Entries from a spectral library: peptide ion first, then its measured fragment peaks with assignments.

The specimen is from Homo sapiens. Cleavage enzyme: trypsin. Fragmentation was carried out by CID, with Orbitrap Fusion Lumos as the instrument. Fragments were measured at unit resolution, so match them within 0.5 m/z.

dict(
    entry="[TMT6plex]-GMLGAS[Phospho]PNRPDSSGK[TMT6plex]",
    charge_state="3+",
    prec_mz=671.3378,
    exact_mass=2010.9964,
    masses=[230.27, 376.29, 418.32, 470.34, 473.33, 488.28, 520.23, 531.39, 534.33, 539.82, 548.29, 549.24, 571.34, 579.32, 585.13, 588.18, 589.33, 593.84, 594.90, 597.32, 600.40, 603.87, 606.14, 607.34, 608.48, 609.96, 613.33, 617.94, 622.38, 626.67, 627.31, 628.41, 631.27, 632.71, 644.65, 646.07, 646.85, 649.05, 649.87, 651.62, 653.24, 654.38, 655.71, 656.71, 659.36, 660.43, 662.33, 663.74, 665.17, 692.49, 703.42, 711.96, 728.26, 729.01, 741.37, 748.98, 778.94, 814.29, 819.33, 842.87, 869.37, 870.33, 878.73, 927.94],
    heights=[4, 7, 5, 5, 3, 3, 4, 10, 4, 4, 22, 4, 6, 20, 4, 7, 3, 68, 3, 19, 4, 3, 7, 44, 5, 4, 7, 3, 54, 5, 5, 8, 6, 37, 23, 6, 30, 3, 4, 11, 11, 63, 6, 5, 14, 6, 50, 8, 4, 8, 11, 100, 30, 6, 3, 7, 3, 3, 23, 8, 4, 6, 63, 5],
    assignment=["", "y(1)", "b(2)", "", "", "y(7)^2", "y(3)", "b(3)", "", "", "b(9)-H3PO4^2", "", "", "", "", "", "", "y(9)^2", "", "b(9)^2", "", "", "", "y(4)", "y(4) iso1", "", "", "", "", "", "", "y(10)-H3PO4^2", "", "", "", "", "", "", "", "", "", "b(11)-H3PO4^2", "", "", "b(5)", "b(5) iso1", "", "", "", "y(12)-H3PO4^2", "b(11)^2", "", "b(6)-H3PO4", "", "", "y(13)-H3PO4^2", "", "", "y(6)", "", "", "", "", ""]
)
Estimated confidence: secure, 99%

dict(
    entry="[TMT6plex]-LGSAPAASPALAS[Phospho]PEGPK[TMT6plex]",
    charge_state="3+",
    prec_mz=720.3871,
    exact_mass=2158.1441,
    masses=[376.31, 377.28, 378.71, 448.77, 473.39, 475.39, 476.31, 477.30, 526.81, 530.39, 574.35, 583.32, 587.64, 589.47, 591.39, 601.23, 607.27, 619.01, 622.47, 624.56, 638.34, 639.39, 648.07, 649.38, 653.37, 655.49, 662.46, 665.31, 666.83, 671.36, 673.10, 675.41, 676.22, 677.38, 679.62, 681.64, 692.56, 693.67, 695.86, 697.33, 698.47, 700.56, 702.28, 703.47, 705.36, 706.68, 708.00, 708.79, 711.38, 747.49, 756.43, 766.59, 769.31, 795.07, 797.47, 842.35, 843.76, 880.44, 884.34, 892.52, 896.36, 923.33, 951.86, 964.44],
    heights=[23, 9, 8, 9, 13, 25, 96, 13, 9, 10, 7, 10, 8, 15, 9, 7, 8, 9, 16, 7, 14, 8, 14, 9, 9, 9, 13, 8, 21, 100, 8, 11, 13, 8, 7, 12, 14, 14, 98, 19, 9, 28, 72, 25, 10, 11, 17, 13, 44, 8, 11, 8, 8, 10, 8, 13, 8, 17, 16, 15, 10, 8, 16, 27],
    assignment=["y(1)", "", "y(5)^2", "", "y(2)", "", "", "", "b(10)^2", "y(3)", "b(11)-H2O^2", "b(11)^2", "", "", "", "", "", "b(12)^2", "", "", "y(10)^2", "", "", "", "b(13)-H3PO4^2", "b(5)", "", "", "", "", "", "", "", "", "", "", "", "", "", "", "", "", "b(13)^2", "", "", "", "", "", "", "", "y(5)", "b(15)-H3PO4^2", "", "b(16)-H3PO4^2", "b(7)", "", "", "y(16)^2", "", "b(17)^2", "", "y(6)", "", ""]
)
Estimated confidence: secure, 99%